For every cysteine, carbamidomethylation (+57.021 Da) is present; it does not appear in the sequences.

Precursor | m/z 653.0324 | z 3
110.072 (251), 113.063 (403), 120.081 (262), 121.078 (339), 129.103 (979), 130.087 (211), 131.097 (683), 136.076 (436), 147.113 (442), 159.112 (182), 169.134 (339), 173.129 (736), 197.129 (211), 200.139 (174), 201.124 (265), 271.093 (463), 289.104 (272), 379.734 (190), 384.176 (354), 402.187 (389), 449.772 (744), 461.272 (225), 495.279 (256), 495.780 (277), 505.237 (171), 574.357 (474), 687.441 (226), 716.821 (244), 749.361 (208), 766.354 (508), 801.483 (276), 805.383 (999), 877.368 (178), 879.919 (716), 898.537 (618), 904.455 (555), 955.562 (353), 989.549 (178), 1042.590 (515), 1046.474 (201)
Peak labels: 147.113 (y1 +K), 461.272 (y4 +NSL), 574.357 (y5 +L), 687.441 (y6 +I), 801.483 (y7 +N), 898.537 (y8 +P), 449.772 (y8 2+), 955.562 (y9 +G), 1042.590 (y10 +S), 129.103 (b2 2+ +KK), 130.087 (y1-NH3)
Matches:
1. KKM(ox)PVSVESGPNILNSLK: very strong, 99%
Calculated mass: 1956.0714 Da | Precursor mass error: +2.0 ppm | Organism: Arabidopsis thaliana | Stretches of unproven order: M3-E8, N15-L17

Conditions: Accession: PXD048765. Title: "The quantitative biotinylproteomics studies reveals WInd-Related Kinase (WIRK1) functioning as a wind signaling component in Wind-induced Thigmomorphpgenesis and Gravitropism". The sample originates from Arabidopsis thaliana. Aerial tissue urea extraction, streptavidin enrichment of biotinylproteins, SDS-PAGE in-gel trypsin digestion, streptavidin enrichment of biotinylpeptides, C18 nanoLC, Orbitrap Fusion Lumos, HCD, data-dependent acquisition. Sample details: material: aerial parts; treatment: wind 4 m/s for 5 min; genotype: MKK1-TurboID transgenic. The mass spectrometer used for acquisition was Orbitrap Fusion Lumos.